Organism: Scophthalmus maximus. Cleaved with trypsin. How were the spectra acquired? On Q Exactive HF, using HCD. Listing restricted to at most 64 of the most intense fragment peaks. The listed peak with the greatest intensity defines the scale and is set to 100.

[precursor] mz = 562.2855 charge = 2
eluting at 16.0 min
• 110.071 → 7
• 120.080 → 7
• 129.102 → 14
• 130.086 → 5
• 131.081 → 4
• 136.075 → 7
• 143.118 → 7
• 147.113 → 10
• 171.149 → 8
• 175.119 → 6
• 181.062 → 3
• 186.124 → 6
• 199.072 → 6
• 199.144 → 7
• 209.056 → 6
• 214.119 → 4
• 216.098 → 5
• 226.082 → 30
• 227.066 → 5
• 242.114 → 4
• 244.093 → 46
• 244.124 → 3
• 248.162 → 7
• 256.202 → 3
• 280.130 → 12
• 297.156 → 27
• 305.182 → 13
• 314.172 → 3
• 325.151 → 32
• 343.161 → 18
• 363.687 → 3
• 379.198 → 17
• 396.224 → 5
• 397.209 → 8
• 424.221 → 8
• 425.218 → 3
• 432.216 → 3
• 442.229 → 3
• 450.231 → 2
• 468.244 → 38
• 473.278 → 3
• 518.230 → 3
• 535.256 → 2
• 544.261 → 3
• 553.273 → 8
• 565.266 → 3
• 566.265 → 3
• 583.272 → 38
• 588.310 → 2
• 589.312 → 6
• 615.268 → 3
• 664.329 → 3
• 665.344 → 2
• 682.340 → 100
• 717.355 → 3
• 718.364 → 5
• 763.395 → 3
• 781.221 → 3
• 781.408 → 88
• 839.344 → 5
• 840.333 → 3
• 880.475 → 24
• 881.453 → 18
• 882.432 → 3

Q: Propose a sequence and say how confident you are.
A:
- ENVVVDYGTK 0.99

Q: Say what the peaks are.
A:
147.113,y1
248.162,y2
305.182,y3
468.244,y4
583.272,y5
682.340,y6
781.408,y7
880.475,y8
244.093,b2
343.161,b3
442.229,b4
129.102,y1-H2O
130.086,y1-NH3
450.231,y4-H2O
565.266,y5-H2O
664.329,y6-H2O
763.395,y7-H2O
226.082,b2-H2O
227.066,b2-NH3
325.151,b3-H2O
424.221,b4-H2O
216.098,a2
171.149,int VV-CO
186.124,int NV-CO
199.144,int VV
214.119,int NV
314.172,int VVD
136.075,immonium Y

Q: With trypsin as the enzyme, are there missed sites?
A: Missed sites: 0.